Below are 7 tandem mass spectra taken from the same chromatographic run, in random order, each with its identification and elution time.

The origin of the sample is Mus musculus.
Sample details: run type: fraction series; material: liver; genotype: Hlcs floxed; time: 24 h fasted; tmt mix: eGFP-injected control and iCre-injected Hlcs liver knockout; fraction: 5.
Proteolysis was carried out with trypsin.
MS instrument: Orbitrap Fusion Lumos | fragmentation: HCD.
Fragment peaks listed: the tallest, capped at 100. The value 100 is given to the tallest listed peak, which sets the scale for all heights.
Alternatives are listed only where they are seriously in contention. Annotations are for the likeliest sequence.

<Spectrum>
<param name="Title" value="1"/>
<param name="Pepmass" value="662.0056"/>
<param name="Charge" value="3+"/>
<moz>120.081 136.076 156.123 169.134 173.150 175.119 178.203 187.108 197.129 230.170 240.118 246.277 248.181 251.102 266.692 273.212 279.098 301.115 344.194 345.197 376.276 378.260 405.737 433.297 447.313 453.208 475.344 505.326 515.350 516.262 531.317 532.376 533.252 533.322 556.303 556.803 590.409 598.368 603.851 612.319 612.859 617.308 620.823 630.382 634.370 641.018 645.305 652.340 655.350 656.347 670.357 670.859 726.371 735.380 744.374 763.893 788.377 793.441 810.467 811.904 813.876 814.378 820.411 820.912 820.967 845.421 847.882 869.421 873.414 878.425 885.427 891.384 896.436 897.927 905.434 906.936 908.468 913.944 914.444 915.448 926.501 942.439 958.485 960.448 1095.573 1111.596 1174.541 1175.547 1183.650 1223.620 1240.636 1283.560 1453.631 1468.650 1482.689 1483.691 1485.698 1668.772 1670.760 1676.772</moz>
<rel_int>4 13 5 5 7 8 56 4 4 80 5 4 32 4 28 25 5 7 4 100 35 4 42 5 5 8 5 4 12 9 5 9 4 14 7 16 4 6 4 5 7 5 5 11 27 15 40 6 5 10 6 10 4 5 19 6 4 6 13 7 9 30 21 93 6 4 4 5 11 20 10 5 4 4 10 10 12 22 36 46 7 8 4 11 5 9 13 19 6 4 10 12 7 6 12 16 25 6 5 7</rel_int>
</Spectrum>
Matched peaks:
| m/z | ion |
|---|---|
| 136.08 | imm(Y) |
| 230.17 | whole tag |
| 266.69 | y2++ |
| 301.12 | internal GGGE |
| 345.20 | b1 |
| 376.28 | y1 |
| 405.74 | y4++ |
| 515.35 | y2-NH3 |
| 516.26 | b4 |
| 532.38 | y2 |
| 556.30 | y7++ |
| 617.31 | a5 |
| 620.82 | y8++ |
| 630.38 | y3-NH3 |
| 645.31 | b5 |
| 670.36 | y9++ |
| 670.86 | y9++ iso1 |
| 744.37 | b6 |
| 793.44 | y4-NH3 |
| 810.47 | y4 |
| 811.90 | y13-NH3++ |
| 820.41 | y13++ |
| 845.42 | a7 |
| 873.41 | b7 |
| 908.47 | y5-NH3 |
| 942.44 | b8-H2O |
| 960.45 | b8 |
| 1111.60 | y7 |
| 1174.54 | b10 |
| 1223.62 | y8-NH3 |
| 1240.64 | y8 |
Putative peptide: [+229.1629]-N[+0.9840]GGGEVESVDYDRK[+229.1629] 0.99
Eluted at 38.2 min

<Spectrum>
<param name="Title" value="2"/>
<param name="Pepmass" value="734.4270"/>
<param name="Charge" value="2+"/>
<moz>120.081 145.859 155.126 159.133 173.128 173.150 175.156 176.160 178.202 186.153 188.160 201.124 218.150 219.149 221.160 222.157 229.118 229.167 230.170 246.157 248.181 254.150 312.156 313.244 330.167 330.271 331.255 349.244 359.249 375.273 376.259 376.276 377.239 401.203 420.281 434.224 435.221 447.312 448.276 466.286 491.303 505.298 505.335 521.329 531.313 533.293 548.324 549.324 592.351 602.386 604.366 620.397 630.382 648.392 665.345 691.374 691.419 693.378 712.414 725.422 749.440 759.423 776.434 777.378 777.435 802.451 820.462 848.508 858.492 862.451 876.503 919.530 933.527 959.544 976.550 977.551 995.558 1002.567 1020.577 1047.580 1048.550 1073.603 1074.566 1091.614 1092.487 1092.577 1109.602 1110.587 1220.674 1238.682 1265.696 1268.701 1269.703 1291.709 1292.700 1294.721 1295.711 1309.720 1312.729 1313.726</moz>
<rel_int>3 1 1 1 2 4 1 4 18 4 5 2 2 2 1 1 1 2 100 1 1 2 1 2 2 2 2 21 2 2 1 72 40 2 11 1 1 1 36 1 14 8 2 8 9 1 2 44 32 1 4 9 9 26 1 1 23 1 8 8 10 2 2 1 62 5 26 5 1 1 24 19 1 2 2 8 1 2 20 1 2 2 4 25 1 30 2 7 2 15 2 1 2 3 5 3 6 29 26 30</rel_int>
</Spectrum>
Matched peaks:
| m/z | ion |
|---|---|
| 120.08 | imm(F) |
| 173.13 | internal TV-CO |
| 201.12 | internal TV |
| 229.12 | internal VE |
| 230.17 | whole tag |
| 312.16 | internal TVE-H2O |
| 330.17 | internal TVE |
| 349.24 | a1 |
| 359.25 | y1-NH3 |
| 376.28 | y1 |
| 377.24 | b1 |
| 401.20 | internal ATVE |
| 420.28 | a2 |
| 448.28 | b2 |
| 491.30 | y2 |
| 521.33 | a3 |
| 531.31 | b3-H2O |
| 549.32 | b3 |
| 592.35 | y3 |
| 620.40 | a4 |
| 630.38 | b4-H2O |
| 648.39 | b4 |
| 691.42 | y4 |
| 725.42 | precursor-H2O++ |
| 749.44 | a5 |
| 759.42 | b5-H2O |
| 777.44 | b5 |
| 802.45 | y5-H2O |
| 820.46 | y5 |
| 848.51 | a6 |
| 858.49 | b6-H2O |
| 876.50 | b6 |
| 919.53 | y6 |
| 959.54 | b7-H2O |
| 977.55 | b7 |
| 1002.57 | y7-H2O |
| 1020.58 | y7 |
| 1073.60 | y8-H2O |
| 1074.57 | b8-H2O |
| 1091.61 | y8 |
| 1092.58 | b8 |
Putative peptide: [+229.1629]-FATVEVTDK[+229.1629] 0.99
Eluted at 54.5 min

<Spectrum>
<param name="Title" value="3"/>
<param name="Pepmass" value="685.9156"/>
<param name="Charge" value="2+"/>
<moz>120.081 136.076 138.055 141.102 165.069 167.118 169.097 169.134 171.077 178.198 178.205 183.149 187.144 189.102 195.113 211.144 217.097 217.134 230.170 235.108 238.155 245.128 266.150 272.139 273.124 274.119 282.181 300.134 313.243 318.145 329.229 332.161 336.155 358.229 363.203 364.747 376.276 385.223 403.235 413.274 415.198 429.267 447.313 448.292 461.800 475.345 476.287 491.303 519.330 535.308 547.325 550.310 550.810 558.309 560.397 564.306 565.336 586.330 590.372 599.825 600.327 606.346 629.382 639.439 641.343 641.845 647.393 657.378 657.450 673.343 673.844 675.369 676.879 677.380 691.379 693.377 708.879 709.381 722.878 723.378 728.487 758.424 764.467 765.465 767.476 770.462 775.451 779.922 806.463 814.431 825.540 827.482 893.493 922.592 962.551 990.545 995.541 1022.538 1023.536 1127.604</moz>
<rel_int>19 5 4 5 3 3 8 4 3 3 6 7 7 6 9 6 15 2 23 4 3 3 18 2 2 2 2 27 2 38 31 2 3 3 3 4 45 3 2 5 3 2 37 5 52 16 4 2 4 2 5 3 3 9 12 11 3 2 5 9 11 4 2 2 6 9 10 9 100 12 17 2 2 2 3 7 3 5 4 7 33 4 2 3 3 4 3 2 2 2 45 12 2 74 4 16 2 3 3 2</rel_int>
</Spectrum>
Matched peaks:
| m/z | ion |
|---|---|
| 120.08 | imm(F) |
| 141.10 | internal PA-CO |
| 167.12 | internal PP-CO |
| 169.10 | internal PA |
| 183.15 | internal IP-CO |
| 195.11 | internal PP |
| 211.14 | internal IP |
| 217.10 | b2-H2O |
| 230.17 | whole tag |
| 235.11 | b2 |
| 266.15 | internal PPA |
| 282.18 | internal APL |
| 318.15 | b3-H2O |
| 336.16 | b3 |
| 363.20 | internal PPAP |
| 364.75 | y5++ |
| 376.28 | y1 |
| 413.27 | y6++ |
| 447.31 | y2 |
| 461.80 | y7++ |
| 476.29 | internal PPAPL |
| 547.33 | internal PPAPLA |
| 560.40 | y3 |
| 639.44 | y4-H2O |
| 657.45 | y4 |
| 728.49 | y5 |
| 825.54 | y6 |
| 922.59 | y7 |
Putative peptide: FSTIPPAPLAK[+229.1629] 0.99
Eluted at 54.5 min

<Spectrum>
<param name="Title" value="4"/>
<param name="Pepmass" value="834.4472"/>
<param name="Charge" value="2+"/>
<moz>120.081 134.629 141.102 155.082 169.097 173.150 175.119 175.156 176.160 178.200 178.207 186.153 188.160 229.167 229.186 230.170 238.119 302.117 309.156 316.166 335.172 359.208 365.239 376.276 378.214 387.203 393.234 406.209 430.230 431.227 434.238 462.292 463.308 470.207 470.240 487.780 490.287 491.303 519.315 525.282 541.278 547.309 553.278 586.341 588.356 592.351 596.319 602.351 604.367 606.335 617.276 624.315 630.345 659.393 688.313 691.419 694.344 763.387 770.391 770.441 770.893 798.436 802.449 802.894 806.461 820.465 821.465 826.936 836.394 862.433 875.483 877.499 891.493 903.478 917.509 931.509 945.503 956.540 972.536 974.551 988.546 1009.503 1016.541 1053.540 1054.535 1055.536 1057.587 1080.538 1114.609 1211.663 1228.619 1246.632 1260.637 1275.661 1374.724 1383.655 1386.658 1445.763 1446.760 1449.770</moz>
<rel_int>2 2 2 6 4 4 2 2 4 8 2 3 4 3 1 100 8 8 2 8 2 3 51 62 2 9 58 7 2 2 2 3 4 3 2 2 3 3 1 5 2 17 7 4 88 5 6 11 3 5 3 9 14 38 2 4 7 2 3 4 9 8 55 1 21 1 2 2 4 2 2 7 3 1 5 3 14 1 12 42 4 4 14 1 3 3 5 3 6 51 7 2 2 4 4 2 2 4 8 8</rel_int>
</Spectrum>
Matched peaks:
| m/z | ion |
|---|---|
| 120.08 | imm(F) |
| 141.10 | internal PA-CO |
| 155.08 | internal PG |
| 169.10 | internal PA |
| 230.17 | whole tag |
| 302.12 | internal PGM[+15.9949] |
| 316.17 | internal PAF |
| 365.24 | a1 |
| 376.28 | y1 |
| 387.20 | internal PAFA |
| 393.23 | b1 |
| 462.29 | a2 |
| 470.21 | internal PGM[+15.9949]PA |
| 487.78 | y7++ |
| 490.29 | b2 |
| 491.30 | y2 |
| 519.32 | a3 |
| 547.31 | b3 |
| 588.36 | y3 |
| 617.28 | internal PGM[+15.9949]PAF |
| 630.35 | b4-CH4SO |
| 659.39 | y4 |
| 694.34 | b4 |
| 798.44 | b6-CH4SO |
| 802.45 | precursor-CH4SO++ |
| 806.46 | y5 |
| 862.43 | b6 |
| 877.50 | y6 |
| 945.50 | b7-CH4SO |
| 956.54 | y7-H2O |
| 974.55 | y7 |
| 1009.50 | b7 |
| 1016.54 | b8-CH4SO |
| 1057.59 | y8-CH4SO |
| 1080.54 | b8 |
| 1114.61 | y9-CH4SO |
| 1211.66 | y10-CH4SO |
| 1228.62 | b10-CH4SO |
| 1275.66 | y10 |
Putative peptide: [+229.1629]-YPGM[+15.9949]PAFAPDK[+229.1629] 0.99
Eluted at 52.7 min

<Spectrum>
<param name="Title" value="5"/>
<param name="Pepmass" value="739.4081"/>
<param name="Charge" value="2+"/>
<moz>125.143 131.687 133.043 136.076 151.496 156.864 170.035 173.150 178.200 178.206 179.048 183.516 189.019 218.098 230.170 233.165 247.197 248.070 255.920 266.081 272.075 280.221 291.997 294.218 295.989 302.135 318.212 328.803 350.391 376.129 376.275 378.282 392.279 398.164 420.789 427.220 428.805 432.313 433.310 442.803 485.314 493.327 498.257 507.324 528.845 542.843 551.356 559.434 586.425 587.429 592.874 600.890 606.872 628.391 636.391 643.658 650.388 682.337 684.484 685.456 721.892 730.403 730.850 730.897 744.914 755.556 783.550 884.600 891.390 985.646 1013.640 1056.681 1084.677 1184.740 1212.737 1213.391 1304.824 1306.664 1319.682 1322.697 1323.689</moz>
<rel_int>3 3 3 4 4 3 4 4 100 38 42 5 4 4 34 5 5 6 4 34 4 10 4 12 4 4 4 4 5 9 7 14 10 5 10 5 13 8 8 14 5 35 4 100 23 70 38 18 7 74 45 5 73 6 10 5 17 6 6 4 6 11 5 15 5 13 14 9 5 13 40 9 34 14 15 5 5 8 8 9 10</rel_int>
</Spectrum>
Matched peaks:
| m/z | ion |
|---|---|
| 133.04 | imm(C(cam)) |
| 179.05 | y1 |
| 230.17 | whole tag |
| 248.07 | y2-H2O |
| 266.08 | y2 |
| 302.14 | internal TEA |
| 376.13 | y3-H2O |
| 427.22 | internal PVTE |
| 442.80 | b4++ |
| 498.26 | internal PVTEA |
| 507.32 | b5++ |
| 542.84 | b6++ |
| 559.43 | a1 |
| 587.43 | b1 |
| 606.87 | b7++ |
| 650.39 | b8++ |
| 684.48 | b2 |
| 730.40 | precursor-H2O++ |
| 730.90 | precursor-NH3++ |
| 755.56 | a3 |
| 783.55 | b3 |
| 884.60 | b4 |
| 891.39 | y8 |
| 985.65 | a5 |
| 1013.64 | b5 |
| 1056.68 | a6 |
| 1084.68 | b6 |
| 1184.74 | a7 |
| 1212.74 | b7 |
Putative peptide: [+229.1629]-K[+229.1629]PVTEAQSC[+57.0215] 0.99
Eluted at 27.8 min

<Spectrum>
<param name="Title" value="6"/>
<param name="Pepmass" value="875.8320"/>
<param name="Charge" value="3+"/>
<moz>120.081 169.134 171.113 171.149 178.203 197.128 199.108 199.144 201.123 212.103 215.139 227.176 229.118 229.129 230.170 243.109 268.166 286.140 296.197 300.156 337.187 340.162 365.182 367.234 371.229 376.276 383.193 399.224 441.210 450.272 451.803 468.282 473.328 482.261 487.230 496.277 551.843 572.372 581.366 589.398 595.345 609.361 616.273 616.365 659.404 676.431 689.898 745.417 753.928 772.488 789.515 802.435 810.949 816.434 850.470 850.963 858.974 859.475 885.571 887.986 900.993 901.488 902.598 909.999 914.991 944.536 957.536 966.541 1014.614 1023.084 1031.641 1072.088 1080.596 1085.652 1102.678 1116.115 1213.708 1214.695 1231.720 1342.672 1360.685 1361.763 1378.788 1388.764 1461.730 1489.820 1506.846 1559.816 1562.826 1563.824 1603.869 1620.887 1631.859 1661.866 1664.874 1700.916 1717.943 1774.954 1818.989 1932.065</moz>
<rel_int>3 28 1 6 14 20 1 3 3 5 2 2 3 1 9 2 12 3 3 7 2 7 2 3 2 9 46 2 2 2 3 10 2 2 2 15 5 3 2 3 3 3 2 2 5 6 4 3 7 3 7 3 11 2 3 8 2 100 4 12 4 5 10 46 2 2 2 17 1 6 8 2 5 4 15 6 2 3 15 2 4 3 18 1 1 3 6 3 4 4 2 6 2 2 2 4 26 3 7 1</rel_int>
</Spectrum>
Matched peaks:
| m/z | ion |
|---|---|
| 120.08 | imm(F) |
| 169.13 | internal VP-CO |
| 171.11 | internal VA |
| 171.15 | a2 |
| 197.13 | internal VP |
| 199.11 | internal TP |
| 199.14 | b2 |
| 201.12 | internal LS |
| 212.10 | internal PN |
| 215.14 | internal IT |
| 227.18 | internal II |
| 229.12 | internal DI |
| 230.17 | whole tag |
| 243.11 | internal NQ |
| 268.17 | internal PVA |
| 286.14 | internal VAD |
| 296.20 | b3 |
| 300.16 | internal ADI |
| 340.16 | internal PNQ |
| 367.23 | internal VPVA |
| 371.23 | internal LLSG |
| 376.28 | y1 |
| 383.19 | internal PVAD |
| 399.22 | internal VADI |
| 441.21 | internal TPNQ |
| 451.80 | y6++ |
| 487.23 | internal PNQF |
| 496.28 | internal PVADI |
| 551.84 | y8++ |
| 572.37 | y3-NH3 |
| 589.40 | y3 |
| 609.36 | internal PVADII |
| 616.27 | internal PNQFE |
| 616.37 | y9++ |
| 659.40 | y4-NH3 |
| 676.43 | y4 |
| 689.90 | y10++ |
| 745.42 | y11-NH3++ |
| 753.93 | y11++ |
| 772.49 | y5-NH3 |
| 789.52 | y5 |
| 802.44 | y12-NH3++ |
| 810.95 | y12++ |
| 850.47 | y13-H2O++ |
| 850.96 | y13-NH3++ |
| 859.48 | y13++ |
| 885.57 | y6-NH3 |
| 900.99 | y14-H2O++ |
| 901.49 | y14-NH3++ |
| 902.60 | y6 |
| 910.00 | y14++ |
| 957.54 | y15-H2O++ |
| 966.54 | y15++ |
| 1014.61 | y7-NH3 |
| 1023.08 | y16++ |
| 1031.64 | y7 |
| 1072.09 | y17-NH3++ |
| 1080.60 | y17++ |
| 1085.65 | y8-NH3 |
| 1102.68 | y8 |
| 1116.12 | y18++ |
| 1213.71 | y9-H2O |
| 1214.70 | y9-NH3 |
| 1231.72 | y9 |
| 1361.76 | y10-NH3 |
| 1378.79 | y10 |
| 1489.82 | y11-NH3 |
| 1506.85 | y11 |
| 1603.87 | y12-NH3 |
| 1620.89 | y12 |
| 1700.92 | y13-NH3 |
| 1717.94 | y13 |
| 1818.99 | y14 |
| 1932.07 | y15 |
Putative peptide: VVPVADIITPNQFEAELLSGRK[+229.1629] 0.99
Eluted at 70.9 min

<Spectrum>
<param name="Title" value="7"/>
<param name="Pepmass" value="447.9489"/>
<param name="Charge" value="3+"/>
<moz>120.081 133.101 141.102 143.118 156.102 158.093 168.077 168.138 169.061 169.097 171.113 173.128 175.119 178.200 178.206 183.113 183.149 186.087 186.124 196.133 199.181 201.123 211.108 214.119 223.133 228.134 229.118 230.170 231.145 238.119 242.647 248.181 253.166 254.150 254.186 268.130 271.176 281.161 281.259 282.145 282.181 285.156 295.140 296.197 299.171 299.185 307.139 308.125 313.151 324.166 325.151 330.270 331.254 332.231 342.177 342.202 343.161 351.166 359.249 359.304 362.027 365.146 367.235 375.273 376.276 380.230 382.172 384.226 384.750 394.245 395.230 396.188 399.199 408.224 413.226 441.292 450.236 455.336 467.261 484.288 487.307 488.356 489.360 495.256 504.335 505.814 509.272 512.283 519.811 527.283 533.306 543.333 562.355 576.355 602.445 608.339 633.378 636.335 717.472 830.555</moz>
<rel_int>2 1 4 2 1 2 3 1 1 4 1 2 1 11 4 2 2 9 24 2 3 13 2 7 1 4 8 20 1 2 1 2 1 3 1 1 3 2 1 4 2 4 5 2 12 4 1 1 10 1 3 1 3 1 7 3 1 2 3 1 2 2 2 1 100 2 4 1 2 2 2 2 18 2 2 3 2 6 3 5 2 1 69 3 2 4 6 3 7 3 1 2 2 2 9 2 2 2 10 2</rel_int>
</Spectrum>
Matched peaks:
| m/z | ion |
|---|---|
| 143.12 | internal GI-CO |
| 158.09 | internal QG-CO |
| 171.11 | internal GI |
| 186.09 | internal QG |
| 186.12 | a2 |
| 201.12 | internal ID-CO |
| 214.12 | b2 |
| 228.13 | internal VQ |
| 229.12 | internal ID |
| 230.17 | whole tag |
| 285.16 | internal VQG |
| 299.17 | internal QGI |
| 324.17 | b3-H2O |
| 325.15 | b3-NH3 |
| 342.18 | b3 |
| 342.20 | internal IID |
| 359.25 | y1-NH3 |
| 376.28 | y1 |
| 382.17 | b4-NH3 |
| 399.20 | b4 |
| 484.29 | a5 |
| 489.36 | y2 |
| 495.26 | b5-NH3 |
| 512.28 | b5 |
| 602.45 | y3 |
| 608.34 | b6-NH3 |
| 717.47 | y4 |
| 830.56 | y5 |
Putative peptide: NVQGIIDILK[+229.1629] 0.99
Eluted at 67.1 min